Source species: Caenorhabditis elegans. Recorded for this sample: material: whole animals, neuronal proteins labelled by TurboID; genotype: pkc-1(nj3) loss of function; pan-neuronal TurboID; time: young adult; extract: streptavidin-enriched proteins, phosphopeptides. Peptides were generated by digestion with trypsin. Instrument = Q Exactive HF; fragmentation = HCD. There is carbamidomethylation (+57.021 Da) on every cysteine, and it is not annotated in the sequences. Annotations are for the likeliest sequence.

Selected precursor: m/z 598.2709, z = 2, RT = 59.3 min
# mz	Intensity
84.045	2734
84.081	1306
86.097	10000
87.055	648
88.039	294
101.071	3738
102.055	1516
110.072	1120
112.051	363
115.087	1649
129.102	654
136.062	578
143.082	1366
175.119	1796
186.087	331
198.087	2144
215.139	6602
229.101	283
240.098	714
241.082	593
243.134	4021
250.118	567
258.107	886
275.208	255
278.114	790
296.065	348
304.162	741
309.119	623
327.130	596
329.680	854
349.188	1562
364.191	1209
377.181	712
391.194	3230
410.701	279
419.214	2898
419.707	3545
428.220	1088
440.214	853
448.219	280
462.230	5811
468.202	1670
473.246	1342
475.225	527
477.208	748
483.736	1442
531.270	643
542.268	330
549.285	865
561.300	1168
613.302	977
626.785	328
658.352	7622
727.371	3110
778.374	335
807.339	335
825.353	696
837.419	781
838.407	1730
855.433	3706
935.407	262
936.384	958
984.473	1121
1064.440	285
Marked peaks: [(175.119, "y1 +R"), (304.162, "y2 +E"), (391.194, "y3 +S"), (462.230, "y4 +A"), (561.300, "y5 +V"), (658.352, "y6 +P"), (329.680, "y6²⁺"), (825.353, "y7 +S[Phospho]"), (477.208, "y8²⁺ +Q"), (243.134, "b2 +IE"), (727.371, "y7-H3PO4"), (807.339, "y7-H2O"), (364.191, "y7-H3PO4²⁺"), (855.433, "y8-H3PO4"), (935.407, "y8-H2O"), (936.384, "y8-NH3"), (428.220, "y8-H3PO4²⁺"), (468.202, "y8-H2O²⁺"), (984.473, "y9-H3PO4"), (1064.440, "y9-H2O"), (440.214, "b4-H3PO4"), (215.139, "a2"), (549.285, "prec-H3PO4²⁺"), (240.098, "int(EQ-H2O)"), (258.107, "int(EQ)"), (296.065, "int(QS[Phospho])"), (84.045, "E-H2O immonium"), (86.097, "L/I immonium"), (101.071, "Q immonium"), (102.055, "E immonium")]
Suggested sequence: IEQS[Phospho]PVASER, probability 0.99
PTMs: phosphorylation on S4; Elemental formula: C46H79N14O21P; Precursor mass error: -0.8 ppm; Cleavages seen: 8 of 9; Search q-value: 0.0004; Source protein: AO13 ankyrin (unc-44, Q17343); Residues whose order the peaks leave open: I1-E2